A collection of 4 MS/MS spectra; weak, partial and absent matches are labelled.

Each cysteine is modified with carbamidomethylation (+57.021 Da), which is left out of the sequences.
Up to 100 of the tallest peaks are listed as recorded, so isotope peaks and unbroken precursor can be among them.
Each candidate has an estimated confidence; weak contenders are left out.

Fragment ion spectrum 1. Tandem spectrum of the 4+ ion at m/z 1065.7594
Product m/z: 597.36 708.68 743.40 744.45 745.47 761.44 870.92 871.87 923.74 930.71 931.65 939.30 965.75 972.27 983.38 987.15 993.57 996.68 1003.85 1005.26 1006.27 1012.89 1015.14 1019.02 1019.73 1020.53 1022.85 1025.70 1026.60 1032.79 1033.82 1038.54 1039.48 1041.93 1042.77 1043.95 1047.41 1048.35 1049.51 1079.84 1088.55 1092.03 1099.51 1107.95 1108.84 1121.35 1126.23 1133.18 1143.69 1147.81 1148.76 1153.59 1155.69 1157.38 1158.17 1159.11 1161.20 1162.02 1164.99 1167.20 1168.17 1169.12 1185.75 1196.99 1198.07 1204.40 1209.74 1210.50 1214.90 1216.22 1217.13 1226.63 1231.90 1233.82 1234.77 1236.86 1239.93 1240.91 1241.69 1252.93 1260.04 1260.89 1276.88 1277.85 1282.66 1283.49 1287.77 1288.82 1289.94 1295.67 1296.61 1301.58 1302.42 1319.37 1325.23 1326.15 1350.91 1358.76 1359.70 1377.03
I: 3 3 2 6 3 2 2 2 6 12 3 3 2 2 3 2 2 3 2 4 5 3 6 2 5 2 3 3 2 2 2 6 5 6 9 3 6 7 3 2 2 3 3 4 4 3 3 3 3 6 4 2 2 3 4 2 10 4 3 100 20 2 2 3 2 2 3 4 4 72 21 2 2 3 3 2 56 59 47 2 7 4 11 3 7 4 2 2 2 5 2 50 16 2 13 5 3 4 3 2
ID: ANTAGQAFPQCVFDHWDVMPMNPLDKGTQANTLVTNIR selected as M+2
Certainty: moderate, 80%
Other contenders: another sequence or form [very low, 20%]
Identified fragments:
y8: 930.71
y8 13C: 931.65
y12: 1287.77
b8: 761.44
y12 13C: 1288.82

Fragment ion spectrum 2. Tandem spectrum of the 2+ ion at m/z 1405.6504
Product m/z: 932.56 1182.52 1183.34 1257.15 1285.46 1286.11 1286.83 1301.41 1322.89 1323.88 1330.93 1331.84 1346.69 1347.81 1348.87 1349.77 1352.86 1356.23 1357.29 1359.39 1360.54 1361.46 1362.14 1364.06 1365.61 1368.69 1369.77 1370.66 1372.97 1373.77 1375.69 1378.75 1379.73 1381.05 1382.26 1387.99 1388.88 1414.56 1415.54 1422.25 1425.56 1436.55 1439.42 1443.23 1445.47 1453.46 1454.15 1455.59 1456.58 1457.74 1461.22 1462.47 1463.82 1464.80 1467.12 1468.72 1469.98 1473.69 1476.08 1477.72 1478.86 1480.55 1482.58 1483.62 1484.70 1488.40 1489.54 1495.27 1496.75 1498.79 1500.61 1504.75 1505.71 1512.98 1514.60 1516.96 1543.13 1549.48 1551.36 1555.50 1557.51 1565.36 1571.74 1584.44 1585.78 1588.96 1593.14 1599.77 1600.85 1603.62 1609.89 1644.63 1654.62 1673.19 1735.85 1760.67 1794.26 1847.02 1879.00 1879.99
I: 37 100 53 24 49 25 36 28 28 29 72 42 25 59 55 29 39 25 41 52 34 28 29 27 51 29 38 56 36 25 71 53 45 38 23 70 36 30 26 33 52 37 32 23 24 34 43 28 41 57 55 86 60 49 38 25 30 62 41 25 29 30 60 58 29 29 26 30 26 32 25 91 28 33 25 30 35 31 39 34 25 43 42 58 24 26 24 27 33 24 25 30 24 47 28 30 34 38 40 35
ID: not identified

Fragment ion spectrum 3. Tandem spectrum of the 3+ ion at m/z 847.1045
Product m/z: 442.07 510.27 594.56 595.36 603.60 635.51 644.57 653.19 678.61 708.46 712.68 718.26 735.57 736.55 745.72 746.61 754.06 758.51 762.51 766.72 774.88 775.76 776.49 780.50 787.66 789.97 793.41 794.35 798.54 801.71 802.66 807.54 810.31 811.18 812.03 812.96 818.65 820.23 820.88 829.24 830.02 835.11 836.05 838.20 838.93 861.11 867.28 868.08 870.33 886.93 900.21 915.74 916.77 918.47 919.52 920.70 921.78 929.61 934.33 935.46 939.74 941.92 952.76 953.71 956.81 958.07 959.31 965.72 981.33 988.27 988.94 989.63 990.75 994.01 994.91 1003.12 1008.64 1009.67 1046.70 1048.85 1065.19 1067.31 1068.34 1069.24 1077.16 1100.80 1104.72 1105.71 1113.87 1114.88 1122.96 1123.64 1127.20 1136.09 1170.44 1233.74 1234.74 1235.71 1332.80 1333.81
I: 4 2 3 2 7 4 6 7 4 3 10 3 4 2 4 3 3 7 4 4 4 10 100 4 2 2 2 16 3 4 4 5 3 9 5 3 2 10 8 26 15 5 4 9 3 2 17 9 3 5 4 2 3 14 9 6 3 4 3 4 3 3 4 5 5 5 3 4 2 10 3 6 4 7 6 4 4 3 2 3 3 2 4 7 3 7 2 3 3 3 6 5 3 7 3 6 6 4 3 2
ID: EAANGPMKGVLHVEDAPLVSIDFK selected as M+2
Certainty: high, 85%
Other contenders: EAAN[+0.9840]GPMKGVLHVEDAPLVSIDFK selected as M+1 [very low, 15%]
Elemental formula: C113H181N29O35S
Calculated monoisotopic mass: 2536.2996 Da
Intensity explained: 9%
Identified fragments (first sequence):
y8: 918.47
b9-H2O: 838.20
y8 13C: 919.52
y9: 989.63
y11: 1233.74
y9 13C: 990.75
y12: 1332.80
y10: 1104.72
y12 13C: 1333.81

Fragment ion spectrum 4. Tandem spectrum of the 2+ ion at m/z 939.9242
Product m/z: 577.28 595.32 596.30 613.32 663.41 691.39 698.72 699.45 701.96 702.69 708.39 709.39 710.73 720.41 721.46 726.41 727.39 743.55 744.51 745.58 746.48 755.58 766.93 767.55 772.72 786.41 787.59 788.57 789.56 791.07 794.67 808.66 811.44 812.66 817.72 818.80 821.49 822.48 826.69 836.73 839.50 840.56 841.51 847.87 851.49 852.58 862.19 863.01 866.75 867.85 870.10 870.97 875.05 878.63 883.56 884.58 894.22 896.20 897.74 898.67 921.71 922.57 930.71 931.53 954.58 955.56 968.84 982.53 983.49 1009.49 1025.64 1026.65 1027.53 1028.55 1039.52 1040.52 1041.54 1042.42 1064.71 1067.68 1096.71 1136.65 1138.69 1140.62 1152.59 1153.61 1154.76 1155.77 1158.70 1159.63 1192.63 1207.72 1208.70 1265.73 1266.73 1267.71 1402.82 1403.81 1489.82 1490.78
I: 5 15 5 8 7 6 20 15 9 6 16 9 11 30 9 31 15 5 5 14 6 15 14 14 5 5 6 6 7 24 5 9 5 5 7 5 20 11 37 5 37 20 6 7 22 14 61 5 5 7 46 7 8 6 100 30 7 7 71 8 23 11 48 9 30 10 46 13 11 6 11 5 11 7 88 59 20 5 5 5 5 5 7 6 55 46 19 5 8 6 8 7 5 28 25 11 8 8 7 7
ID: ECVSHLIGMMGGSCALR selected as M+1
Certainty: very high, 99%
Elemental formula: C75H128N24O24S4
Calculated monoisotopic mass: 1876.8416 Da
Intensity explained: 45%
Identified fragments:
y10: 1039.52
y10 13C: 1040.52
y11: 1152.59
precursor-H2O^2: 930.71
y11 13C: 1153.61
b7: 839.50
b6: 726.41
y7: 720.41
y12: 1265.73
y12 13C: 1266.73
y8: 851.49
b7-H2O: 821.49
b7 13C: 840.56
b6-H2O: 708.39
b5-H2O: 595.32
b6 13C: 727.39
y8 13C: 852.58
y14^2: 745.58
y9: 982.53
b9: 1027.53
b7-H2O 13C: 822.48
y13^2: 701.96
b6-H2O 13C: 709.39
y7 13C: 721.46
y16^2: 875.05
b10: 1158.70
b5: 613.32
y13 13C: 1403.81
y13: 1402.82
y14: 1489.82
y6: 663.41
b9 13C: 1028.55
y14 13C: 1490.78
b10 13C: 1159.63
b10-H2O: 1140.62
b9-H2O: 1009.49
a7: 811.44

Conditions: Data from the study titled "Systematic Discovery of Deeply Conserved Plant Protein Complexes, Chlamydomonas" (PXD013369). The origin of the sample is Chlamydomonas reinhardtii. Recorded for this sample: run type: fraction series; strain: UTEX 2337 (cell wall-less); material: whole cells; extract: nuclear extract (CelLytic PN kit); method: size exclusion fractionation (BioSep-SEC-s4000), Orbitrap Fusion; fraction: 34. Cleavage enzyme: trypsin. Low-resolution MS/MS; allow 0.5 m/z on fragment masses.